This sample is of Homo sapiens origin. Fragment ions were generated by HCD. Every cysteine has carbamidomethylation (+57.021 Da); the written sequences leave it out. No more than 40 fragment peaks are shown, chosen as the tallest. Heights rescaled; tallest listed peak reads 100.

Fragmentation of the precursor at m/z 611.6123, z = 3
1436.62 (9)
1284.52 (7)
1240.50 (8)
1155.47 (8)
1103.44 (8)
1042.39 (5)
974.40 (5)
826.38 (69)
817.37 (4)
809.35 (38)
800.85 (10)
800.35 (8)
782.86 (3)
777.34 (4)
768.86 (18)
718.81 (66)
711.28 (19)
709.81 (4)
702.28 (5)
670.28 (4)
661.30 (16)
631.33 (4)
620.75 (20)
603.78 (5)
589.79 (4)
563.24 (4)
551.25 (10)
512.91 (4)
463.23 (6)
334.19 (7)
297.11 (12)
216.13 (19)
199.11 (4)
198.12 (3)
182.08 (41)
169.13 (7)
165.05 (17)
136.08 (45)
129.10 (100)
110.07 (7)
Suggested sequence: SKPVHELNREACDDY
Confidence: 0.99
Could also be: none found
Modifications: only the fixed ones | Mass error: -0.5 ppm | Source protein: Matrix Gla protein (MGP, P08493) | Location: 62-76 | Precursor neutral mass: 1831.815 Da
Assigned peaks:
mz,ion
826.38,b14++
136.08,imm(Y)
182.08,y1
809.35,y13++
216.13,b2
768.86,b13++
297.11,y2
800.85,y13-H2O++ isotope
800.35,y13-H2O++
1155.47,y9
334.19,int. PVH
1284.52,y10
110.07,imm(H)
463.23,int. PVHE
1042.39,y8
702.28,y11-H2O++
817.37,b14-H2O++
199.11,b2-NH3
631.33,b11++
198.12,b2-H2O